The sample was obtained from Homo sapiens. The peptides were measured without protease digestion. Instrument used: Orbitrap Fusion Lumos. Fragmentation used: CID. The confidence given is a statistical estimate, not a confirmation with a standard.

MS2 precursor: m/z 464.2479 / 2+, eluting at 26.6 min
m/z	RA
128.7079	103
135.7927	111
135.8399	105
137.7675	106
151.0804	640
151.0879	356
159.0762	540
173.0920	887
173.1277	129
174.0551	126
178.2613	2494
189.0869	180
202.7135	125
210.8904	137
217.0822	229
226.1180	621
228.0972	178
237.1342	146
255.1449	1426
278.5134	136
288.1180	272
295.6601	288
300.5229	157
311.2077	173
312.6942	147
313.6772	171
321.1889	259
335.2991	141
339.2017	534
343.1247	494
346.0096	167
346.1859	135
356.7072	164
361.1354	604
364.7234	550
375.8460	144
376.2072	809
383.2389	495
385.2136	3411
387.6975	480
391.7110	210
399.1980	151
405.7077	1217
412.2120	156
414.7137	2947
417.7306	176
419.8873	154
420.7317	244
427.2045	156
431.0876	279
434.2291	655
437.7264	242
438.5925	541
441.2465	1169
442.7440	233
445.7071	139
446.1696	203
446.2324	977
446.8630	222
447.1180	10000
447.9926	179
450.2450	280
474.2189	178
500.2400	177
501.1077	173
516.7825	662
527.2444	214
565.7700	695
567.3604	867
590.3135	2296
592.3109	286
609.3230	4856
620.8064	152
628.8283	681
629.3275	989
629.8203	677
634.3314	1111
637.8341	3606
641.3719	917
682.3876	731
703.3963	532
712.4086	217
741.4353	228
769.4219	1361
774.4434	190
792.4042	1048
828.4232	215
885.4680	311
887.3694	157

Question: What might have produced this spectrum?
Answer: SASDIAKHV
Assignment confidence: almost certain
Alternative assignments: none

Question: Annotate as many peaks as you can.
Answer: b2 (159.08), b3-H2O (228.10), y2-H2O (237.13), y2 (255.14), b4-H2O (343.12), b4 (361.14), y7-H2O++ (376.21), y3 (383.24), y7++ (385.21), b8++ (405.71), y8++ (420.73), b5 (474.22), b6-H2O (527.24), y5 (567.36), y6 (682.39), y7 (769.42), b8-H2O (792.40)